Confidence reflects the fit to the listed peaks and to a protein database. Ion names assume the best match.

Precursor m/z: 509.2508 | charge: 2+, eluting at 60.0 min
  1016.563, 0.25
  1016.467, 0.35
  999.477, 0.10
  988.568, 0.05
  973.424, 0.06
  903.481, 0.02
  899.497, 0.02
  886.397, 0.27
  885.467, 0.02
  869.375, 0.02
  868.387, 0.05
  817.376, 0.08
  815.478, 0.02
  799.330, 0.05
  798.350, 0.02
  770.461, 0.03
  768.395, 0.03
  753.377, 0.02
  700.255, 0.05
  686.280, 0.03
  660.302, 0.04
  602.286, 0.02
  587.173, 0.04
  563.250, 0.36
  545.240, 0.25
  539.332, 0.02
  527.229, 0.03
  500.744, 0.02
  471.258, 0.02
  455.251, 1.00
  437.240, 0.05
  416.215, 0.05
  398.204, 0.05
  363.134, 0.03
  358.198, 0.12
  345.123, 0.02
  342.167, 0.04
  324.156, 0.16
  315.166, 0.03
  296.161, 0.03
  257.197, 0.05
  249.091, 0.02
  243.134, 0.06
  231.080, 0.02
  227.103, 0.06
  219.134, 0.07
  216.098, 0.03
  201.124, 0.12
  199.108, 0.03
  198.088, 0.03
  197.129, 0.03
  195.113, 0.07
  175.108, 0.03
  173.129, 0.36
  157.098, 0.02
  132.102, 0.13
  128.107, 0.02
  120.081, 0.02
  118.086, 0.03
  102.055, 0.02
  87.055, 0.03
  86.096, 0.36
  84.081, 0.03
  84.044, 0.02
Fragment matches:
84.044: Imm-E-H2O
86.096: Imm-L/I
87.055: Imm-N
102.055: Imm-E
132.102: y1
173.129: a2
195.113: internal PP
198.088: internal NT-H2O
199.108: internal PE-CO
201.124: b2
216.098: internal NT
227.103: internal PE
231.080: internal TM(ox)-H2O
243.134: y2-H2O
249.091: internal TM(ox)
315.166: b3
324.156: internal PPE
345.123: internal NTM(ox)-H2O
358.198: y3
363.134: internal NTM(ox)
398.204: b4-H2O
416.215: b4
437.240: y4-H2O
455.251: y4
545.240: b5-H2O
563.250: b5
602.286: y5
660.302: b6
753.377: y7-CH4SO
817.376: y7
868.387: b8-H2O
869.375: b8-NH3
886.397: b8
Putative peptide: SINTM(ox)PPEI - 0.99
Monoisotopic mass: 1016.4848 Da

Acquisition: Taxonomy: Homo sapiens. Conditions of this sample: run type: fraction series; strain: SK-N-MC expressing HLA-A*02:01; material: cells; health: Ewing sarcoma; treatment: untreated; extract: HLA class I peptides (bb7.2 immunoprecipitation); fraction: 9. Enzyme field: none; sample not digested. Acquisition was done on Orbitrap Fusion.